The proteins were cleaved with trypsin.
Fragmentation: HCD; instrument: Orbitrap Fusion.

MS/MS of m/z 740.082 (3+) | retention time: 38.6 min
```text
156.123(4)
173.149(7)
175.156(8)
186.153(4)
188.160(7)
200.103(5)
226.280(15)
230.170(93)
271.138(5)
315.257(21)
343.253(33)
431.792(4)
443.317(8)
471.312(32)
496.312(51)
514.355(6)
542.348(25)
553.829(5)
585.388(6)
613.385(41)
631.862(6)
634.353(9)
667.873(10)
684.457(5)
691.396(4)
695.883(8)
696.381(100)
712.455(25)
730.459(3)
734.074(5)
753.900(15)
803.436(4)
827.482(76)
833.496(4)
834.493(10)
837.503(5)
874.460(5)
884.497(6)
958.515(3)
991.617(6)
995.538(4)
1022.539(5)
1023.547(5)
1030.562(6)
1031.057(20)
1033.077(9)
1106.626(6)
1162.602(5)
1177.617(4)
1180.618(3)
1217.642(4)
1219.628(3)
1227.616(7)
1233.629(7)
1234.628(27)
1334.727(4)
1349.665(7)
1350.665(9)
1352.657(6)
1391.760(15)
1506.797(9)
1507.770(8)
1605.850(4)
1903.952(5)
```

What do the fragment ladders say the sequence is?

At charge 3+, a precursor m/z of 740.082 gives a neutral mass of 2217.224 Da.

y fragments, read from the C-terminus, starting with one water and one proton (19.018):
y? 634.353: +615.335 = a gap that this step does not resolve
y? 991.617: +357.264 = K(+229.16)
y? 1106.626: +115.009 = D
y? 1334.727: +228.101 = a mass that would fit D + L/I, or E + V, or M + P, or N + N
y? 1391.760: +57.033 = G
y? 1506.797: +115.037 = D
y? 1605.850: +99.053 = V
Subtract the last y ion from the whole peptide (MH+): 612.38 = a gap that this step does not resolve

The b series is read from the N-terminus and starts from a proton (1.007):
b1 343.253: +342.246 = L/I with the terminal +229.16
b2 471.312: +128.059 = Q
b3 542.348: +71.036 = A
b4 613.385: +71.037 = A
b5 712.455: +99.070 = V
b6 827.482: +115.027 = D
b7 884.497: +57.015 = G
b? 1227.616: +343.119 = a gap that this step does not resolve

Result: [TMT6plex]-LQAAVDG(228.101 Da)DK[TMT6plex](615.335 Da), incomplete where a mass is shown. L is written for L/I.

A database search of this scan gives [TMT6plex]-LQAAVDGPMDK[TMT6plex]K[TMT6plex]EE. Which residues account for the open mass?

228.101 = PM (calculated 228.093)
615.335 = K[TMT6plex]EE (calculated 615.343)
Its calculated mass is 2217.228 Da, and the precursor gives 2217.224.

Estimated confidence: 0.99
Peak assignments:
ion	m/z
y3	634.353
y4	991.617
y4 2+	496.312
y5	1106.626
y5 2+	553.829
y7	1334.727
y7 2+	667.873
y8	1391.760
y8 2+	696.381
y9	1506.797
y9 2+	753.900
y10	1605.850
y10 2+	803.436
y12 2+	874.460
b1	343.253
b2	471.312
b3	542.348
b4	613.385
b5	712.455
b6	827.482
b7	884.497
b10	1227.616
a1	315.257
a2	443.317
a3	514.355
a4	585.388
a5	684.457
p-H2O 3+	734.074
int QA	200.103
int QAA	271.138
intact tag	230.170